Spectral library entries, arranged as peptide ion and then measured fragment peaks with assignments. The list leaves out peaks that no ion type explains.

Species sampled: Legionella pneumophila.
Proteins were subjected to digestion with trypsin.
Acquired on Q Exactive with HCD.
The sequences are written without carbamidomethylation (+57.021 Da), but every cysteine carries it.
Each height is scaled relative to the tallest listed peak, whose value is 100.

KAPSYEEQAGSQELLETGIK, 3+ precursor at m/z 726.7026
[101.071,37] (Imm-Q)|[102.055,21] (Imm-E)|[129.066,15] (internal AG)|[129.102,100] (y1-H2O)|[130.086,23] (y1-NH3)|[136.076,44] (Imm-Y)
[145.061,15] (internal GS)|[147.113,34] (y1)|[171.113,8] (internal GI)|[185.092,13] (internal PS)|[198.087,7] (internal SQ-H2O)|[200.139,34] (b2)
[201.124,13] (y4-NH3 2+)|[215.139,25] (internal EL-CO)|[216.098,29] (internal SQ)|[240.098,18] (internal EQ-H2O)|[243.134,14] (internal EL)|[258.108,19] (internal EQ)
[272.160,7] (internal TGI)|[317.219,22] (y3)|[327.130,24] (internal SQE-H2O)|[345.140,20] (internal SQE)|[418.266,49] (y4)|[547.288,13] (b5)
[547.309,56] (y5)|[606.241,13] (internal PSYEE)|[660.393,85] (y6)|[676.331,22] (b6)|[734.300,18] (internal PSYEEQ)|[773.477,72] (y7)
[805.374,22] (b7)|[902.520,72] (y8)|[933.433,25] (b8)|[1004.469,18] (b9)|[1013.554,21] (y9-NH3)|[1030.580,17] (y9)
[1061.491,8] (b10)|[1117.612,18] (y10)|[1148.526,7] (b11)|[1174.632,29] (y11)|[1245.671,14] (y12)
Estimated probability: 0.99